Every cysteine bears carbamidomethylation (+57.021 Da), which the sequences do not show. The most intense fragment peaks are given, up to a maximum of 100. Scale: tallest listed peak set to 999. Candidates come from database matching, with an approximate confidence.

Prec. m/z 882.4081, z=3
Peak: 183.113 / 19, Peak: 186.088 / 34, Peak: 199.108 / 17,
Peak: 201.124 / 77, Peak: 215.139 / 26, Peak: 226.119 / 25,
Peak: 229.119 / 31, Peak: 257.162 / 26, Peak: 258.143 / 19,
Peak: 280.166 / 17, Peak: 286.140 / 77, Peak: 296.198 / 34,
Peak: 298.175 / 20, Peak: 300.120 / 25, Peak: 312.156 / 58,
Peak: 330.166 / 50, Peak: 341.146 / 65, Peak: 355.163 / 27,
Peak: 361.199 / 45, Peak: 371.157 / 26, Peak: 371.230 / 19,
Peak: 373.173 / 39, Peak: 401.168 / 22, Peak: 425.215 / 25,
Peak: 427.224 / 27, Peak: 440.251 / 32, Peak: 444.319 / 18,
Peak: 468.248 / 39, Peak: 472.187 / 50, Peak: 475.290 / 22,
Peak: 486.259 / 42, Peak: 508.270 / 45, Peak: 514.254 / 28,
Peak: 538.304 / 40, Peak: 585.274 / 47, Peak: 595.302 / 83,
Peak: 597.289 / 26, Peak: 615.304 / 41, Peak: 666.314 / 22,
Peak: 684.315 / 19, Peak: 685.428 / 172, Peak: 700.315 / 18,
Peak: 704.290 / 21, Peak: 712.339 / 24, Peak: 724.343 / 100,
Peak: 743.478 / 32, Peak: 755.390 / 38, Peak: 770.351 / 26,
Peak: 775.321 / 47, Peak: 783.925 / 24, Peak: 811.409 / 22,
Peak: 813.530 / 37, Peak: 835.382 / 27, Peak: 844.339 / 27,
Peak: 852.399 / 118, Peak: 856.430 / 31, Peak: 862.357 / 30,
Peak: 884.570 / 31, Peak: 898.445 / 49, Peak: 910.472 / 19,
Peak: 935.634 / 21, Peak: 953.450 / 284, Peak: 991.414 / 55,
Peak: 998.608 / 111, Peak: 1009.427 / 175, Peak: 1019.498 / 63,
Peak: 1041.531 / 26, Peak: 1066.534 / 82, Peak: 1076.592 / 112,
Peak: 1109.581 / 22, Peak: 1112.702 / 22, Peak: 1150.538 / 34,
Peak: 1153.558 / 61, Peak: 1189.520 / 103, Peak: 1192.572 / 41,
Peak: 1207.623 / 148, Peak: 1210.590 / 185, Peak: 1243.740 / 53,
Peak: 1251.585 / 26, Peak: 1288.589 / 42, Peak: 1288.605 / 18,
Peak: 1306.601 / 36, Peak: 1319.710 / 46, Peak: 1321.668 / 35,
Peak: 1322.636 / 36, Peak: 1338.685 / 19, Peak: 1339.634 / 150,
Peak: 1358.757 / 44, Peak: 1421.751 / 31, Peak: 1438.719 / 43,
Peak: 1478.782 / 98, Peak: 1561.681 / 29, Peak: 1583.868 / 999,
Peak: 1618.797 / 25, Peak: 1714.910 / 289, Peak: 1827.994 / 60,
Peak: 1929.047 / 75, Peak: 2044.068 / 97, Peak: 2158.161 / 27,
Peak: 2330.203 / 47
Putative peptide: APSDPSGYSFPTVEGSLTQESFWR (0.99)
Mass error: -2.1 ppm
Explained intensity: 35%
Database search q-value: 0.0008
Observed mass: 2644.202 Da
Residues whose order the peaks leave open: A1-D4, P5-Y8, P11-T12, W23-R24
Identified fragments:
internal PTV-H2O	280.166
internal VEG	286.140
internal PTV	298.175
internal PSD	300.120
internal TVE-H2O	312.156
internal TVE	330.166
y2	361.199
b4	371.157
internal VEGS	373.173
y3	508.270
y4	595.302
y10-NH3++	597.289
y5	724.343
b8	775.321
y6-NH3	835.382
b9-H2O	844.339
y6	852.399
b9	862.357
y7	953.450
b10-H2O	991.414
b10	1009.427
y8	1066.534
y9	1153.558
b12-H2O	1189.520
y10-H2O	1192.572
y10	1210.590
b13-H2O	1288.589
b13	1306.601
y11	1339.634
y12	1438.719
b16-H2O	1561.681
y14-H2O	1618.797

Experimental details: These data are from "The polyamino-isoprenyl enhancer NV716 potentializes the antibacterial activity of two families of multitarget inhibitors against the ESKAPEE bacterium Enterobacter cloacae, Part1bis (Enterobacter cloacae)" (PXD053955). The sample was taken from Enterobacter cloacae. Cleaved with trypsin. Source instrument: Q Exactive Plus. Where isotope peaks gave a fragment's charge, it was converted to its singly charged m/z.